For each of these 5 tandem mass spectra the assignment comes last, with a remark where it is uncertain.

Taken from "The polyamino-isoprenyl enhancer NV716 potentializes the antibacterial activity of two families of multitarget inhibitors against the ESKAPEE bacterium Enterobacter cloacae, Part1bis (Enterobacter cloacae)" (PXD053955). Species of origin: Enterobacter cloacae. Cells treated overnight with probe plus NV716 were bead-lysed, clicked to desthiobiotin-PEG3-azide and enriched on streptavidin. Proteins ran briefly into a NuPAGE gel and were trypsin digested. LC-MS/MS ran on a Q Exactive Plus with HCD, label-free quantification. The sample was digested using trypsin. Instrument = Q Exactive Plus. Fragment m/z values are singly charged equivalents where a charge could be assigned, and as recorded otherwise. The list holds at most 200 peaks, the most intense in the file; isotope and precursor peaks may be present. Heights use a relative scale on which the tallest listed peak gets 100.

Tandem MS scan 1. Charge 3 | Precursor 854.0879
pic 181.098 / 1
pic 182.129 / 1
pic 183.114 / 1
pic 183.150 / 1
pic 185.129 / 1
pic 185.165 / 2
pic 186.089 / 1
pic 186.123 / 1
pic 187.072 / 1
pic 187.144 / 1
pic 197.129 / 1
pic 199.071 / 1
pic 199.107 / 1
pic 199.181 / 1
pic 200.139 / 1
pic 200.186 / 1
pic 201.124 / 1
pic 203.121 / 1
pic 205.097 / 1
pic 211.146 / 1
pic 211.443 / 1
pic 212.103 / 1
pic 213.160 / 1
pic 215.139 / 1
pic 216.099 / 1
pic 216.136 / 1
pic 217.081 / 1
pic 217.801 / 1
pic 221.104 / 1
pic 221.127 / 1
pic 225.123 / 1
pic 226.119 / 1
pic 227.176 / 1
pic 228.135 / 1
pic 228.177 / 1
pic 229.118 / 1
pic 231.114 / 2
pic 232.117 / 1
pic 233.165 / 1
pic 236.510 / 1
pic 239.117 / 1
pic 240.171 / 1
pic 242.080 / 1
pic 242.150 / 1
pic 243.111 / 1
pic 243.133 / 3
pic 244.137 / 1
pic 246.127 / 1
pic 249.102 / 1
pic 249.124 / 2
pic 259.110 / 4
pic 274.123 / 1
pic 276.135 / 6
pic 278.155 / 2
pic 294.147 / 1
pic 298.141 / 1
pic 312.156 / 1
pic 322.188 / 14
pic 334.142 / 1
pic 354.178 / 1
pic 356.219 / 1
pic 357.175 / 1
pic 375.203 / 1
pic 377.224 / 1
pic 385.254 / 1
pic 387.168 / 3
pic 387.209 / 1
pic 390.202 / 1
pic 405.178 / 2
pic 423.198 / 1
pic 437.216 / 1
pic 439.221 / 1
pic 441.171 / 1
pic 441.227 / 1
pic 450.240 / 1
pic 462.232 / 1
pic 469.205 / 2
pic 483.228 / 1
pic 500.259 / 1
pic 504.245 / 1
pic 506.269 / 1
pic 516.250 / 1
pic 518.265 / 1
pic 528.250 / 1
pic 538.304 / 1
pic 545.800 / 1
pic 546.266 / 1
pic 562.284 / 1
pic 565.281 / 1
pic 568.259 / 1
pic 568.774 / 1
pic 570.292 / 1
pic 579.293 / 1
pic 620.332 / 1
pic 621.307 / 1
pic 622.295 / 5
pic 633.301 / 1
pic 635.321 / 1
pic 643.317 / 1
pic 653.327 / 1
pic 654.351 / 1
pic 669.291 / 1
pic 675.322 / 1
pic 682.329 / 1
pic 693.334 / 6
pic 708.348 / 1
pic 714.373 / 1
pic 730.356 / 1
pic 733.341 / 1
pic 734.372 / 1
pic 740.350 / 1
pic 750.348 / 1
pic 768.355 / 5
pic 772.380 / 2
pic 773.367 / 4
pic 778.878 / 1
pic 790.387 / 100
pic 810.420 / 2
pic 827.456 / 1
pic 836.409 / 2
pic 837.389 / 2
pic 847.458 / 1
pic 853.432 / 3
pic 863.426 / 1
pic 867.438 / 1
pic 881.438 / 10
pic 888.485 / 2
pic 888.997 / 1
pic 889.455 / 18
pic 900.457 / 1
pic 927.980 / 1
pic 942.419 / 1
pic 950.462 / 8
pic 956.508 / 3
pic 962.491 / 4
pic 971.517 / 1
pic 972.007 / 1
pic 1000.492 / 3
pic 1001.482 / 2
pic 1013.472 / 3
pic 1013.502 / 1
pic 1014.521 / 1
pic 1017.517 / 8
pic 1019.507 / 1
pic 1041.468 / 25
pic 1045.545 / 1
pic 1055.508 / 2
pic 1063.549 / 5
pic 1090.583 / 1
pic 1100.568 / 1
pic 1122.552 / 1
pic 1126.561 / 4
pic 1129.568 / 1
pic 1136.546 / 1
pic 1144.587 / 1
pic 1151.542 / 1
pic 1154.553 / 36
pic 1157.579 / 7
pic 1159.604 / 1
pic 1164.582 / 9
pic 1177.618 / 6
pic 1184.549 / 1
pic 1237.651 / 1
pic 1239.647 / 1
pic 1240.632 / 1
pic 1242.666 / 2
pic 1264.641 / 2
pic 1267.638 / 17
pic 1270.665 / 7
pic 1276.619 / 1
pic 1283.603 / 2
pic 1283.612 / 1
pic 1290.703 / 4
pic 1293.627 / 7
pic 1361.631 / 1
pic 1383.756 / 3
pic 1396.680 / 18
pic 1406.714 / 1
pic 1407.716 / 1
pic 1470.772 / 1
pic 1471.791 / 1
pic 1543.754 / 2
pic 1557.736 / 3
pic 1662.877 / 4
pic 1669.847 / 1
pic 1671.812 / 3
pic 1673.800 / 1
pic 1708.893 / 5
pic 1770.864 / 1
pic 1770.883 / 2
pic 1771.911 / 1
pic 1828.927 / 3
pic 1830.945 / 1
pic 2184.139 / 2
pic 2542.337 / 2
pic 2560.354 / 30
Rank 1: IVTSHDDIC(+57.02)LIEFQVPAGQDFR
Confidence in the match: 99%
Explained peaks:
183.114	VT-H2O internal
185.165	a2
186.089	GQ internal
197.129	VP internal
199.181	LI-CO internal
200.139	QV-CO internal
200.186	LI-CO internal M+1
201.124	VT internal
213.160	b2
215.139	IE-CO internal
225.123	IE-H2O internal
226.119	PAG internal
227.176	LI internal
228.135	QV internal
228.177	LI internal M+1
229.118	DI internal
243.133	IE internal
244.137	IE internal M+1
246.127	IC(+57.02)-CO internal
274.123	IC(+57.02) internal
276.135	FQ internal
322.188	y2
354.178	PAGQ internal
356.219	LIE internal
375.203	FQV internal
387.168	EFQ-H2O internal
387.209	IC(+57.02)L internal
390.202	IEF internal
405.178	EFQ internal
437.216	y3
441.171	TSHD internal
441.227	b8++
469.205	PAGQD internal
500.259	y9-H2O++
504.245	EFQV internal
516.250	C(+57.02)LIE internal
518.265	IEFQ internal
538.304	b5
568.774	b10-H2O++
622.295	y5
635.321	b6-H2O
653.327	b6
675.322	y6-H2O
693.334	y6
750.348	b7-H2O
768.355	b7
772.380	b13++
773.367	y7-NH3
790.387	y7
836.409	b14++
863.426	b8-H2O
881.438	b8
889.455	y8
1000.492	y9-NH3
1013.472	a9
1017.517	y9
1041.468	b9
1126.561	a10
1136.546	b10-H2O
1154.553	b10
1164.582	y10
1239.647	a11
1267.638	b11
1293.627	y11
1396.680	b12
1406.714	y12
1407.716	y12 M+1
1543.754	b13
1671.812	b14
1770.883	b15

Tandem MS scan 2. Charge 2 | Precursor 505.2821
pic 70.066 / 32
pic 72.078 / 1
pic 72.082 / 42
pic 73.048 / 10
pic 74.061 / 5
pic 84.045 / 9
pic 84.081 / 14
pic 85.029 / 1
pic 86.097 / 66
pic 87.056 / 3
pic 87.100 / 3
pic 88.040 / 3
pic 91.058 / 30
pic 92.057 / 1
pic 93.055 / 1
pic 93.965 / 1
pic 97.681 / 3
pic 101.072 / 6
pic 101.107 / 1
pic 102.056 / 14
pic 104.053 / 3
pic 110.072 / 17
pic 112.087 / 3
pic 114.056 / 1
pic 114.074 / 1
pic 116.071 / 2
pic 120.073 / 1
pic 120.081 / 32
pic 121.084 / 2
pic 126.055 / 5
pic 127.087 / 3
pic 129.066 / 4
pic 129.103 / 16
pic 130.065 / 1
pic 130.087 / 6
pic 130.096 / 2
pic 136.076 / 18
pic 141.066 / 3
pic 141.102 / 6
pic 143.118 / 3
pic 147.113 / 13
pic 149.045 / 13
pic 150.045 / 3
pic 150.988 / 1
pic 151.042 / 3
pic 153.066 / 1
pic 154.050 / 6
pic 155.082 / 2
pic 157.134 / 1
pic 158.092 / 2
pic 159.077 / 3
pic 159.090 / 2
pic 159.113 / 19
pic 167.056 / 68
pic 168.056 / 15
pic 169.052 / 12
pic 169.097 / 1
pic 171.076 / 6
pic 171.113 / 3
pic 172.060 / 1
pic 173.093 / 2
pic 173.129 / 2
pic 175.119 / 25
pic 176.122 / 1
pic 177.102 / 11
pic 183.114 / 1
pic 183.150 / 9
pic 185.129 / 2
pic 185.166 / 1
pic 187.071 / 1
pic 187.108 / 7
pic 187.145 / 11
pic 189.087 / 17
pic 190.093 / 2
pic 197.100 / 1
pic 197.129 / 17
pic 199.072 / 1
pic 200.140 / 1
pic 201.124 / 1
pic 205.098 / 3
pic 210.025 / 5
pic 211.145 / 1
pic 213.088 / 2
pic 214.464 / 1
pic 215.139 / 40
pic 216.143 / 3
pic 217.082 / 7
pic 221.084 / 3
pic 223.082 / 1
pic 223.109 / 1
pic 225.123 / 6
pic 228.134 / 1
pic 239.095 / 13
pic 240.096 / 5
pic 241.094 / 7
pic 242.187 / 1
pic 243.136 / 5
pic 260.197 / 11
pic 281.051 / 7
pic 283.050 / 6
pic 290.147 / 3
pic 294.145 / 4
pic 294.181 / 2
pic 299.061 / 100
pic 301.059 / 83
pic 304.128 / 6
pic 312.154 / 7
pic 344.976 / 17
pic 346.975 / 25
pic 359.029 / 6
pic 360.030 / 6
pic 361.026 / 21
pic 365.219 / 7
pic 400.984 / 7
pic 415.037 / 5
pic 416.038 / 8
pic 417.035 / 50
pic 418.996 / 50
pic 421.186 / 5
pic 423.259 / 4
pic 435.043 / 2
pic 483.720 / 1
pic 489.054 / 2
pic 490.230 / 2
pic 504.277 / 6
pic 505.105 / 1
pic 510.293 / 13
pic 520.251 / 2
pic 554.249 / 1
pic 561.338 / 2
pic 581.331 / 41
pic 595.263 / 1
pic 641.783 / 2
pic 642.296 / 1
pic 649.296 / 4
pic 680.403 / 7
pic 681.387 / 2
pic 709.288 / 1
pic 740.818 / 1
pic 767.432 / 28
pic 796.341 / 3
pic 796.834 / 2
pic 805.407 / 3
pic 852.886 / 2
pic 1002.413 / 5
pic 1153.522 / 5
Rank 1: ELSVASYLK
Confidence in the match: 99%
Explained peaks:
72.082	imm V
84.045	imm E-H2O
84.081	imm K-NH3
86.097	imm L/I
87.100	imm L/I M+1
101.107	imm K
102.056	a1
129.103	y1-H2O
130.087	y1-NH3
136.076	imm Y
147.113	y1
215.139	a2
216.143	a2 M+1
225.123	b2-H2O
242.187	y2-H2O
243.136	b2
260.197	y2
312.154	b3-H2O
423.259	y3
510.293	y4
581.331	y5
680.403	y6
767.432	y7

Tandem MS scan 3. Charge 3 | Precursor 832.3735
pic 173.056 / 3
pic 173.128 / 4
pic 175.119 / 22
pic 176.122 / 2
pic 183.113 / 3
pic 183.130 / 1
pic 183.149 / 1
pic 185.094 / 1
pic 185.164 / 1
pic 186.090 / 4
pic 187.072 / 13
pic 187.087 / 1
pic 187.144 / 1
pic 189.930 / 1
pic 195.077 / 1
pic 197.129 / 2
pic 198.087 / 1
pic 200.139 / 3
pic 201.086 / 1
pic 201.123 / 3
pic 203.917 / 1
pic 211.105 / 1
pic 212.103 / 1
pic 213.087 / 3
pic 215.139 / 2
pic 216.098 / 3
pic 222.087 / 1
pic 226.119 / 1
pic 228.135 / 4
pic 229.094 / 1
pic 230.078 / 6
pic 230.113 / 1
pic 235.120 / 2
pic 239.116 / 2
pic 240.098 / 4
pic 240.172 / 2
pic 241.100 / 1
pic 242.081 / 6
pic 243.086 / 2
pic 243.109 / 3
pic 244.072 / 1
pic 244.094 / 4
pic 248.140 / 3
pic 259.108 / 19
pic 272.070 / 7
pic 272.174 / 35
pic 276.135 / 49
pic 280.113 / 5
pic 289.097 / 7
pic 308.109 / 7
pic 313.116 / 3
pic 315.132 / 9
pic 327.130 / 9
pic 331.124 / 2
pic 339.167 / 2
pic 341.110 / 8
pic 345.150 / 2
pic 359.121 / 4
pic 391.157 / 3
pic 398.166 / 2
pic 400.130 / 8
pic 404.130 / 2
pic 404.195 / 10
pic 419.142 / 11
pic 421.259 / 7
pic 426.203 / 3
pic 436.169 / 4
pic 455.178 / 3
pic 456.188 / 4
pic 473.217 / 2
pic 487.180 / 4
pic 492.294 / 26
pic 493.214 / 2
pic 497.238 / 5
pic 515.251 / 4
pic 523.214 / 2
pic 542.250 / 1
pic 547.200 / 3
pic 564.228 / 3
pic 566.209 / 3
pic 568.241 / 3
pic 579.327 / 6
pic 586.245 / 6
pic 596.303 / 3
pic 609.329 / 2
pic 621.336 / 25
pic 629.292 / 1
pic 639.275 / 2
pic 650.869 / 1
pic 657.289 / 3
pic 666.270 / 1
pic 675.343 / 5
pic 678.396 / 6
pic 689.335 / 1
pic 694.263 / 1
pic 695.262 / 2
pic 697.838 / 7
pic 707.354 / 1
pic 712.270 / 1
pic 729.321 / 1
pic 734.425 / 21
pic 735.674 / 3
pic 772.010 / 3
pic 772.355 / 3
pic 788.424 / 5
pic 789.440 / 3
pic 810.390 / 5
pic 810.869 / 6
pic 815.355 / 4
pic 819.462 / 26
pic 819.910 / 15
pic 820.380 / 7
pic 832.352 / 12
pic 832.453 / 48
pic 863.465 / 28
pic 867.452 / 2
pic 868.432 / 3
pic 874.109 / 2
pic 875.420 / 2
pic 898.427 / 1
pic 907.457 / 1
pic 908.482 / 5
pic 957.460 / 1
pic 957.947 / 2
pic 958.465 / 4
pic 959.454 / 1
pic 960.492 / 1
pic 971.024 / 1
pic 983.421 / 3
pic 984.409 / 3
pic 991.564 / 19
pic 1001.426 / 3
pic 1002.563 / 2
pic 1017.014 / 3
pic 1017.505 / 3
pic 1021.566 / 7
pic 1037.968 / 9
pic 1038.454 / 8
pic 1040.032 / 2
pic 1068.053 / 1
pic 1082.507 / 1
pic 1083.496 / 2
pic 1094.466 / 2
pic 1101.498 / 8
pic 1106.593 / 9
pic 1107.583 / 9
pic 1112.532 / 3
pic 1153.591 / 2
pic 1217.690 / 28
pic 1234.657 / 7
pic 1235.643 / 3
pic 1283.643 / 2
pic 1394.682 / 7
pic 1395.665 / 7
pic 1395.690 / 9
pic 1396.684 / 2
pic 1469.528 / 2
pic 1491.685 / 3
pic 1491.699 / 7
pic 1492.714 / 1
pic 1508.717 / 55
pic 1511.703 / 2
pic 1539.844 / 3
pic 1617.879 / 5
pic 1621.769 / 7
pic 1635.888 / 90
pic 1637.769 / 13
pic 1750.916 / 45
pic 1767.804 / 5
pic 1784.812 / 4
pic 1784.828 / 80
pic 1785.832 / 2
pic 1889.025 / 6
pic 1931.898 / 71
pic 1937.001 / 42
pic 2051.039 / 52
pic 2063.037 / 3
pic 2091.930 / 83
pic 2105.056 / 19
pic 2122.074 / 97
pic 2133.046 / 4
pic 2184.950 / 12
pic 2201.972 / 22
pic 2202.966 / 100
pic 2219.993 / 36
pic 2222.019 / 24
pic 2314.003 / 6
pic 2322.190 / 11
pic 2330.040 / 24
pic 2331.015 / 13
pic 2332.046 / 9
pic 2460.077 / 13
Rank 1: FQQC(+57.02)FFENC(+57.02)QDKEIEAFVR
Confidence in the match: 99%
Explained peaks:
175.119	y1
176.122	y1 M+1
201.086	EA internal
216.098	EN-CO internal
244.094	EN internal
248.140	a2
259.108	b2-NH3
276.135	b2
280.113	C(+57.02)F-CO internal
289.097	QC(+57.02) internal
308.109	C(+57.02)F internal
404.195	b3
421.259	y3
436.169	QC(+57.02)F internal
455.178	C(+57.02)FF internal
492.294	y4
547.200	b4-NH3
564.228	b4
621.336	y5
689.335	y11-NH3++
694.263	b5-NH3
697.838	y11++
734.425	y6
810.390	y13-H2O++
810.869	y13-NH3++
863.465	y7
957.460	y15-H2O++
957.947	y15-NH3++
991.564	y8
1037.968	y16-NH3++
1101.498	y17-H2O++
1106.593	y9
1234.657	y10
1394.682	y11
1395.690	y11 M+1
1396.684	y11 M+2
1491.699	y12-NH3
1492.714	y12-NH3 M+1
1508.717	y12
1637.769	y13
1767.804	y14-NH3
1784.828	y14
1785.832	y14 M+1
1931.898	y15
2091.930	y16
2201.972	y17-H2O
2202.966	y17-NH3
2219.993	y17
2330.040	y18-H2O
2331.015	y18-NH3

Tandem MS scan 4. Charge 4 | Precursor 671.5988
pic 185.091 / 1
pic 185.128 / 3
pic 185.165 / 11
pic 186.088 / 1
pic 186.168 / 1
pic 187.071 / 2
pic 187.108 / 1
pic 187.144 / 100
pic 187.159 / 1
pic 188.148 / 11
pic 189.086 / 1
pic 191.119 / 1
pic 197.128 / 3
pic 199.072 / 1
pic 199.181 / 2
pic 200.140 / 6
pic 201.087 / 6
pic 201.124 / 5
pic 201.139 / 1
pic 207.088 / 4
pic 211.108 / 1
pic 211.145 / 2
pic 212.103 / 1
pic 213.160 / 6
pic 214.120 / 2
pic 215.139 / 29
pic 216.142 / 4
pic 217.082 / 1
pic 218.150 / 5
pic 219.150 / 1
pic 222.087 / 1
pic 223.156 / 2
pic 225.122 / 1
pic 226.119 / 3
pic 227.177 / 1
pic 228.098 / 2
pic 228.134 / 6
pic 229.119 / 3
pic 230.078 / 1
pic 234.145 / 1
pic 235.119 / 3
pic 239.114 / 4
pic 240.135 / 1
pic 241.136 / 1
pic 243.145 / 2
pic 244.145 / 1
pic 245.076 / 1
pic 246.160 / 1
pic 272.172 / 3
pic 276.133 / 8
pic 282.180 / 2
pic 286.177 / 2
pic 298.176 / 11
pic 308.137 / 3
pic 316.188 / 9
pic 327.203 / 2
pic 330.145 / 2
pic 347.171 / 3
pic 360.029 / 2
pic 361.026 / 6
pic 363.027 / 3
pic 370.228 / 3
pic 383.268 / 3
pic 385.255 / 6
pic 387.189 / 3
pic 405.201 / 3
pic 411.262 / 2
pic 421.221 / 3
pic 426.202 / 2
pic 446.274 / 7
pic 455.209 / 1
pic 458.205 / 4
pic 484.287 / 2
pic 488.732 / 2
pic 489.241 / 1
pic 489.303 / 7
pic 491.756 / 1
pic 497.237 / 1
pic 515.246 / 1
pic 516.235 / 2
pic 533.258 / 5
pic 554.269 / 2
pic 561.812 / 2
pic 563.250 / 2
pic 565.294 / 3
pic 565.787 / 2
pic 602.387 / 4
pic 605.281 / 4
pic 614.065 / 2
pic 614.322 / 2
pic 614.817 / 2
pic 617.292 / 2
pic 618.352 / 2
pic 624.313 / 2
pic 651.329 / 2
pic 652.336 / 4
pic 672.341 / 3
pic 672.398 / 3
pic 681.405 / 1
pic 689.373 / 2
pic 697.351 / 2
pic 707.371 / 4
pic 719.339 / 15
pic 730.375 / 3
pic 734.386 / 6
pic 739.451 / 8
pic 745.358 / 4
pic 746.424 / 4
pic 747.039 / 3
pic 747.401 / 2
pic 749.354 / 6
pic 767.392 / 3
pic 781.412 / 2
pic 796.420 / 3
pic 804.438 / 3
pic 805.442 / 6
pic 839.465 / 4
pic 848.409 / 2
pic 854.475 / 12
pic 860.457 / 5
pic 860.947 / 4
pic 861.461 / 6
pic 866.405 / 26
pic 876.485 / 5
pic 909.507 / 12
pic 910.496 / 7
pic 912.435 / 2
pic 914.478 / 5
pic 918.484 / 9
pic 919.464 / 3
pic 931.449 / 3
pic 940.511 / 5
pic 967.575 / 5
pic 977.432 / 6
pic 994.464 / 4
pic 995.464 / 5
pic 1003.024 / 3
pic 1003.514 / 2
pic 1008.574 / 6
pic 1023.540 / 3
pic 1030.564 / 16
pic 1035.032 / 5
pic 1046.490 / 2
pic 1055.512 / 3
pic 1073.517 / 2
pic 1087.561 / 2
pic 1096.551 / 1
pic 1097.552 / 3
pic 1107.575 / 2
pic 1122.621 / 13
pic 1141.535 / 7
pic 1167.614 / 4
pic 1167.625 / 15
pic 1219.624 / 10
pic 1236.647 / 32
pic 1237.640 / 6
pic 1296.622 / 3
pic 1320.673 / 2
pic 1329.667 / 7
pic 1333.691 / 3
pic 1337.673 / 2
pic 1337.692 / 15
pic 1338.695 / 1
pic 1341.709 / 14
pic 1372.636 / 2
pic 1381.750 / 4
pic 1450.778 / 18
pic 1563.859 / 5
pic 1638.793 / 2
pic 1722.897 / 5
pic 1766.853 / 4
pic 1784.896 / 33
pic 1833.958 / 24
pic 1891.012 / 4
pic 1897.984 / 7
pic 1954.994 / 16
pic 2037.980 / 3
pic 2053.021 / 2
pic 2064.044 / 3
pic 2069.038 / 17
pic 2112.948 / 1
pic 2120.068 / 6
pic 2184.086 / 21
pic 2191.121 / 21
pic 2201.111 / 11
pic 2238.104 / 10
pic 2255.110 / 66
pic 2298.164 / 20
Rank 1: TLTIADNGIGM(+15.99)NRDEVIDHLGTIAK
Confidence in the match: 99%
Explained peaks:
185.128	IA internal
185.165	VI-CO internal
186.168	VI-CO internal M+1
187.071	AD internal
187.144	a2
188.148	a2 M+1
197.128	b2-H2O
200.140	y2-H2O
201.124	y2-NH3
211.108	EV-H2O internal
213.160	VI internal
215.139	b2
216.142	b2 M+1
217.082	DE-CO internal
218.150	y2
228.134	GIG internal
229.119	EV internal
230.078	DN internal
245.076	DE internal
286.177	TIA internal
298.176	b3-H2O
316.188	b3
370.228	y7++
411.262	b4-H2O
484.287	y9++
489.303	y5
602.387	y6
652.336	y18+++
739.451	y7
854.475	y8
861.461	y24+++
1003.024	y19-CH4SO++
1035.032	y19++
1784.896	y16
1891.012	y18-CH4SO
1897.984	y17
1954.994	y18
2069.038	y19
2120.068	y20-CH4SO
2184.086	y20
2191.121	y21-CH4SO
2238.104	y21-NH3
2255.110	y21

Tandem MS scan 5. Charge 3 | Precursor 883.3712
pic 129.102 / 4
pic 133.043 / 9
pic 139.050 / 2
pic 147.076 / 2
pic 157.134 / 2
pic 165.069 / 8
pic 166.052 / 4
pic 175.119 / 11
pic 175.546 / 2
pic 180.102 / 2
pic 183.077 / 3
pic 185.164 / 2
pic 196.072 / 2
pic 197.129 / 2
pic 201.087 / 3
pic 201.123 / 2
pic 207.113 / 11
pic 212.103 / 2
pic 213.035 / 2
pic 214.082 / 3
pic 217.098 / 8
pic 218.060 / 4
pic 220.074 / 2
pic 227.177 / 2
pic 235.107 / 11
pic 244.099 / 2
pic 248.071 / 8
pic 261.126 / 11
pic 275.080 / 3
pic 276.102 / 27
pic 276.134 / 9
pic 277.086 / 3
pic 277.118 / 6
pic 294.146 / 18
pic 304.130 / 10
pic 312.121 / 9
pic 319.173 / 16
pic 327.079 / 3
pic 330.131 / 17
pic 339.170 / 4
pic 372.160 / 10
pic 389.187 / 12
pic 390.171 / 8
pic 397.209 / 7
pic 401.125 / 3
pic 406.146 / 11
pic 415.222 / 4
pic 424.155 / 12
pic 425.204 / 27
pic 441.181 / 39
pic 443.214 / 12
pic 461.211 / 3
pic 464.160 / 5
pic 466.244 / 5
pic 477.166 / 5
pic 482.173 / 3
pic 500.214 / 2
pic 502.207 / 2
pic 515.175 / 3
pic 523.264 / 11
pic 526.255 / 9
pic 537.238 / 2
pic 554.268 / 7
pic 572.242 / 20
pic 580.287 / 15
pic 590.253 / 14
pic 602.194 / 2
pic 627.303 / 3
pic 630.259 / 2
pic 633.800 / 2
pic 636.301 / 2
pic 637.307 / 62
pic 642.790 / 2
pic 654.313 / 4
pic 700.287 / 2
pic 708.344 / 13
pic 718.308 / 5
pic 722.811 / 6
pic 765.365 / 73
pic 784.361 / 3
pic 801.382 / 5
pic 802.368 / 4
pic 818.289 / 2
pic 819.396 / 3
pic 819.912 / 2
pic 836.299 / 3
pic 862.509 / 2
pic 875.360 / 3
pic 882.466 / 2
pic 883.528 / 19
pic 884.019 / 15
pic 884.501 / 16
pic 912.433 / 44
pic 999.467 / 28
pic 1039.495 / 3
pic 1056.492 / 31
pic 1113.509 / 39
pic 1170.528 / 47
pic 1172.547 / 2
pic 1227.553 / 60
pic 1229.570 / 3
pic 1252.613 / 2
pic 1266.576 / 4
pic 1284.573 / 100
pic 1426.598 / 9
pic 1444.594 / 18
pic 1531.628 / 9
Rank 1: FSAPWC(+57.02)PPC(+57.02)QASEEMFSQFADR
Confidence in the match: 60%
Competing matches: another sequence or form (prob. 40%)
Explained peaks:
133.043	imm C(cam)
175.119	y1
207.113	a2
217.098	b2-H2O
235.107	b2
636.301	y5
700.287	y12-H2O++